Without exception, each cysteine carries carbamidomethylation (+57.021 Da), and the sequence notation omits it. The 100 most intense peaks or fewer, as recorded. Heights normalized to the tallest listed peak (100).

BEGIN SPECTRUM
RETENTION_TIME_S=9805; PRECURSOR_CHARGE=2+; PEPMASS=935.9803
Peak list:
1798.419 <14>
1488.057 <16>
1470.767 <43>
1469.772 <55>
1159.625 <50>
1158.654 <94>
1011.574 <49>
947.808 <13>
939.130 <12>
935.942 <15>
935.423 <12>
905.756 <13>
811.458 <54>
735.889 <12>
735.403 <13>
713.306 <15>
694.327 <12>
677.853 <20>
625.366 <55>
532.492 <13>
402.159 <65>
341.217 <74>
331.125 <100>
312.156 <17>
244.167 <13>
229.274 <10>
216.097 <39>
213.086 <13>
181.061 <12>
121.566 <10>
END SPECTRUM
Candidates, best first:
1. SQDAPDVFTVSVGNLPPK: firm
Modified residues: none
Molecular formula: C83H131N21O28
Calculated mass: 1869.9472 Da
Precursor mass error: -0.6 ppm
Cleavages seen: 9 of 17
Source protein: Protein mono-ADP-ribosyltransferase PARP4 (PARP4, Q9UKK3)
Protein positions: 707-724
Protein's organism: Homo sapiens
Precursor neutral mass: 1869.946 Da
Order taken from the database: S1-Q2, P5-V7, T9-V10, S11-V12, G13-L15, P17-K18
Identified fragments:
m/z 244.167: y(2)
m/z 341.217: y(3)
m/z 625.366: y(6)
m/z 811.458: y(8)
m/z 1011.574: y(10)
m/z 1158.654: y(11)
m/z 1469.772: y(14)
m/z 735.403: y(14)²⁺
m/z 216.097: b(2)
m/z 331.125: b(3)
m/z 402.159: b(4)
m/z 713.306: b(7)
m/z 213.086: int(PD)
m/z 312.156: int(PDV)
m/z 1470.767: y(14) iso1

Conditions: Taxonomy: Homo sapiens. MS2 fragmentation method: HCD.